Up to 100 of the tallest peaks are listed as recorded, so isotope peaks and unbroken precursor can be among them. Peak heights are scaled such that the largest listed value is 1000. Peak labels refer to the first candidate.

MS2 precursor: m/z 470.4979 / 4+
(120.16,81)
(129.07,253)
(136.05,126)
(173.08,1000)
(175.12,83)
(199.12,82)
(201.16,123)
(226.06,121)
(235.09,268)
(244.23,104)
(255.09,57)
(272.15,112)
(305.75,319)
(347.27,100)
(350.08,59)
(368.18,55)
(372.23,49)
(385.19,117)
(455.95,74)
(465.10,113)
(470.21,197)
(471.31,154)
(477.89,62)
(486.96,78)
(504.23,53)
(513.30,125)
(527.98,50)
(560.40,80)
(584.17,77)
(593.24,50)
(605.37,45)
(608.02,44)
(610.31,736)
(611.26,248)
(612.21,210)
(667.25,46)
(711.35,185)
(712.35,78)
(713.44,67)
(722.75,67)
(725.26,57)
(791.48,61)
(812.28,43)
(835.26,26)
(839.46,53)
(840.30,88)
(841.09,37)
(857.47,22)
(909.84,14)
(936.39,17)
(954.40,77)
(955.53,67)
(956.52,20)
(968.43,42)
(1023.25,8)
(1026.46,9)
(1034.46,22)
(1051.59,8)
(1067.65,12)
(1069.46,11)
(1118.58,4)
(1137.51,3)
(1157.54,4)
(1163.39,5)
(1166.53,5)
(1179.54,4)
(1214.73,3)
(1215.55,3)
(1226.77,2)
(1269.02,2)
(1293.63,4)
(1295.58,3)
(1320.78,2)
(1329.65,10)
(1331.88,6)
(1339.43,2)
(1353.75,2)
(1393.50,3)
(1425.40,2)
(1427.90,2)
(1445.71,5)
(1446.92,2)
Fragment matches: 120.16 [imm F], 173.08 [a2], 175.12 [y1], 201.16 [b2], 255.09 [y2-NH3], 272.15 [y2], 305.75 [y5 2+], 368.18 [y3-NH3], 385.19 [y3], 477.89 [y8 2+], 513.30 [y4], 527.98 [y13 3+], 560.40 [y14 3+], 593.24 [y5-NH3], 608.02 [y10 2+], 610.31 [y5], 611.26 [y5 M+1], 711.35 [y6], 712.35 [y6 M+1], 722.75 [y12 2+], 791.48 [y13 2+], 812.28 [b7], 839.46 [y7], 840.30 [y14 2+], 954.40 [y8], 1329.65 [y11]
Peptide call: SLPHDDFIDKTPQLPR - 99%
Calculated monoisotopic mass: 1877.9636 Da
Intensity explained: 60%
Bond coverage: 14 of 15
Protein match: MGC131089 protein (myef2.L, Q32NK0)
Location: 343-358
Order taken from the database: S1-L2

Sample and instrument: Organism: Xenopus laevis. The sample: material: egg extract; extract: biotinylated H3.3 N-terminal tail peptide pull-down, streptavidin beads. Digestion was done with trypsin. The spectra come from Orbitrap Fusion, and fragmentation was by HCD. The fragment scans are low resolution (about ±0.5 m/z).